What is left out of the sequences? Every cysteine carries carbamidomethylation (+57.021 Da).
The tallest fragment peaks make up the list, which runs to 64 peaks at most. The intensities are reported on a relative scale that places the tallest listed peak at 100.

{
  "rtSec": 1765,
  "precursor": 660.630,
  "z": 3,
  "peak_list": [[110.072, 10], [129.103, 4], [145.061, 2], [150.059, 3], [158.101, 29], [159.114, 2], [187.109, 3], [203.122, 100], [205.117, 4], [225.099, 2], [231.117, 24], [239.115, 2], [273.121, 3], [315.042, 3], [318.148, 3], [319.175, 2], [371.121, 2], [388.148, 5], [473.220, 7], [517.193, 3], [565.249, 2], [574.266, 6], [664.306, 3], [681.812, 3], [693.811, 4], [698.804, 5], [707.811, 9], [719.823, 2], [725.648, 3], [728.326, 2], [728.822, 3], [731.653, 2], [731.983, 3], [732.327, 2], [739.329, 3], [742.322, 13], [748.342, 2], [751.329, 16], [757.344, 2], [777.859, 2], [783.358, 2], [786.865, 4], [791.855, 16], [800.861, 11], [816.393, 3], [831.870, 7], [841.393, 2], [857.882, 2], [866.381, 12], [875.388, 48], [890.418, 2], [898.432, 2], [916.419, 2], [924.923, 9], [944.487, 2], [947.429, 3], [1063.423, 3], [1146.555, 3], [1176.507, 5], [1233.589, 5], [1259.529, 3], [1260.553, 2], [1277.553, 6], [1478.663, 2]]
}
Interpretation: MVSGQDESSDKEITHSVM - 99%
Modified residues: none
Molecular formula: C79H130N22O33S2
Theoretical neutral mass: 1978.8612 Da
Backbone bonds with an ion: 13 of 17
Observed mass: 1978.868 Da
What each peak is: imm. H (110.072); int(SG) (145.061); y1+ (150.059); int(VS-CO) (159.114); int(VS) (187.109); a2+ (203.122); int(HS) (225.099); b2+ (231.117); int(TH) (239.115); int(SGQ) (273.121); b3+ (318.148); int(SGQD) (388.148); y4+ (473.220); y5+ (574.266); y12++ (681.812); y13++ (739.329); y7+ (816.393); y15++ (831.870); b16++ (866.381); y16++ (875.388); y17-NH3++ (916.419); y17++ (924.923); y8+ (944.487); y10+ (1146.555); y11+ (1233.589)

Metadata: Species: Homo sapiens. Precursor fragmentation: HCD.